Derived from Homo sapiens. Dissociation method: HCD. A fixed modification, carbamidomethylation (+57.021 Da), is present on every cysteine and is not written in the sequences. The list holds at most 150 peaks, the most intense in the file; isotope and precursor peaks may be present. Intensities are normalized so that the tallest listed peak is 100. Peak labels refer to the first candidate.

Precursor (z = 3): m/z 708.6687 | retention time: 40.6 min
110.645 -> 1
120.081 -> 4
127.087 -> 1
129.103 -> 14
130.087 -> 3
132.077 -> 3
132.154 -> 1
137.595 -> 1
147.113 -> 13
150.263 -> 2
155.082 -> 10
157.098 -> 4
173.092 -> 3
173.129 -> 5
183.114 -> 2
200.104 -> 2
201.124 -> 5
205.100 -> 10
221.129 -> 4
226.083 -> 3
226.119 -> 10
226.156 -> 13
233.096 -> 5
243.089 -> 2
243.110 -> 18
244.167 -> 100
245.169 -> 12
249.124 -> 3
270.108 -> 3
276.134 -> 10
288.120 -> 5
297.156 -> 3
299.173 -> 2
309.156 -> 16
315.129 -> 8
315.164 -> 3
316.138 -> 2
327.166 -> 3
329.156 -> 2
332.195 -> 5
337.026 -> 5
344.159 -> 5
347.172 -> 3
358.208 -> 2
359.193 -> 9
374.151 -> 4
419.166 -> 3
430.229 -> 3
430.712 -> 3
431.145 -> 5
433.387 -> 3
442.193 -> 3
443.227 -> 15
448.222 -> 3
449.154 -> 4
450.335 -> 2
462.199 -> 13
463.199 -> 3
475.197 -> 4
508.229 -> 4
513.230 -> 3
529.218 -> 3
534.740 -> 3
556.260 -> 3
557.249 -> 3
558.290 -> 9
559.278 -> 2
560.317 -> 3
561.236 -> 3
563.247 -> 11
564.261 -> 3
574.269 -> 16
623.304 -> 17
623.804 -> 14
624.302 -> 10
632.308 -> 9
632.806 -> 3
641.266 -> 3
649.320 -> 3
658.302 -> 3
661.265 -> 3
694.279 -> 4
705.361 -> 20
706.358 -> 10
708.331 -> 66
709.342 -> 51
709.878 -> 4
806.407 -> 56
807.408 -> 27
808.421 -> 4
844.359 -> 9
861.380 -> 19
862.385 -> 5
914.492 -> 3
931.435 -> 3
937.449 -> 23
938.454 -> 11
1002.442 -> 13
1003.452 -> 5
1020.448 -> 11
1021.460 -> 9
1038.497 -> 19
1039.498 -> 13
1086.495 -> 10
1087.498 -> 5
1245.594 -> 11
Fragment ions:
147.113 y1 +K
244.167 y2 +P
359.193 y3 +D
430.229 y4 +A
558.290 y5 +Q
705.361 y6 +F
806.407 y7 +T
937.449 y8 +M
1038.497 y9 +T
632.308 y12 2+ +PGA
201.124 b2 +VT
315.164 b3 +N
443.227 b4 +Q
574.269 b5 +M
861.380 b8 +TAD
1086.495 b11 +PGA
129.103 y1-H2O
130.087 y1-NH3
226.156 y2-H2O
1245.594 y12-H2O
623.304 y12-H2O 2+
183.114 b2-H2O
297.156 b3-H2O
556.260 b5-H2O
844.359 b8-NH3
173.129 a2
127.087 PG-CO internal
155.082 PG internal
173.092 TA internal
200.104 QA internal
205.100 MT-CO internal
221.129 TF-CO internal
226.119 PGA internal
233.096 MT internal
243.110 NQ internal
249.124 TF internal
270.108 DPG internal
276.134 FQ internal
288.120 TAD internal
315.129 QAD internal
327.166 PGAT internal
344.159 TNQ internal
347.172 FQA internal
374.151 NQM internal
448.222 TFQA internal
462.199 FQAD internal
475.197 TNQM internal
120.081 imm. F
245.169 y2 iso1
463.199 FQAD internal iso1
623.804 y12-H2O 2+ iso1
624.302 y12-H2O 2+ iso2
632.806 y12 2+ iso1
807.408 y7 iso1
862.385 b8 iso1
938.454 y8 iso1
1039.498 y9 iso1
1087.498 b11 iso1
First choice: VTNQMTADPGATMTFQADPK, confident
PTMs: none
Elemental formula: C89H142N24O32S2
Monoisotopic mass: 2122.9663 Da
Mass error: +8.4 ppm
Bonds covered: 14 of 19
Protein: Meiotic recombination protein DMC1/LIM15 homolog (DMC1, Q14565)
Protein's organism: Homo sapiens